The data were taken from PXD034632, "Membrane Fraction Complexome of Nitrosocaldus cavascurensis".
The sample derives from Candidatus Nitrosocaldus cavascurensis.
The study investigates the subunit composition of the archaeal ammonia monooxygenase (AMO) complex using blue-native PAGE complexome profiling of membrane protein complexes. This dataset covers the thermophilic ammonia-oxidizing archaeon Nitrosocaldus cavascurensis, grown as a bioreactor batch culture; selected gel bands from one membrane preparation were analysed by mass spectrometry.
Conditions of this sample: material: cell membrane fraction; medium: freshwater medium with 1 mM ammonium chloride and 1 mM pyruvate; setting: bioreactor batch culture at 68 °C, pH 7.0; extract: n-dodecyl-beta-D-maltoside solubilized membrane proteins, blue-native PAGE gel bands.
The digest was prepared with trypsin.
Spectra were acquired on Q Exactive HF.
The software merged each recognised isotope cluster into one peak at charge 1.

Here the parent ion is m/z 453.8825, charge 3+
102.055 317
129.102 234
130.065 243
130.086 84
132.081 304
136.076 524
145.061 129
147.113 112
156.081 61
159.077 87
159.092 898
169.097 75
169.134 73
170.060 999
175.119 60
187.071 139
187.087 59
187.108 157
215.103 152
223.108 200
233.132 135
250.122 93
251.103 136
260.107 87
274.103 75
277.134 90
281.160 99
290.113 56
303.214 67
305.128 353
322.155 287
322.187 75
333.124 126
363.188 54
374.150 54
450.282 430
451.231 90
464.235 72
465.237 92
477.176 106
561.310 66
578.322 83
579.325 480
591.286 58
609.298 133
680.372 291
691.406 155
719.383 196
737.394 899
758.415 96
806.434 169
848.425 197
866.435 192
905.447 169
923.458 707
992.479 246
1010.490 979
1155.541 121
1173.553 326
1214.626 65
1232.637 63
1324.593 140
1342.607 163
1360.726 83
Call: WYSGEGTEFRK - secure, 99%
Elemental formula: C62H86N16O19
Mass error: +0.1 ppm
Backbone bonds with an ion: 10 of 10
Source protein: A-type ATP synthase subunit I (NCAV_0070, A0A2K5ANQ4)
Precursor neutral mass: 1358.626 Da
Stretches of unproven order: none
What each peak is: {"Imm-E": 102.055, "y1-H2O+": 129.102, "y1-NH3+": 130.086, "Imm-Y": 136.076, "int(SG)": 145.061, "y1+": 147.113, "int(GT)": 159.077, "Imm-W": 159.092, "int(GE)": 187.071, "int(YS-CO)": 223.108, "int(YS)": 251.103, "int(SGE)": 274.103, "y4-H2O++": 281.160, "y2+": 303.214, "a2+": 322.155, "y3+": 450.282, "y4-H2O+": 561.310, "y4+": 579.325, "y5+": 680.372, "y6-H2O+": 719.383, "y6+": 737.394, "y7-H2O+": 848.425, "y7+": 866.435, "y8-H2O+": 905.447, "y8+": 923.458, "y9-H2O+": 992.479, "y9+": 1010.490, "y10-H2O+": 1155.541, "y10+": 1173.553}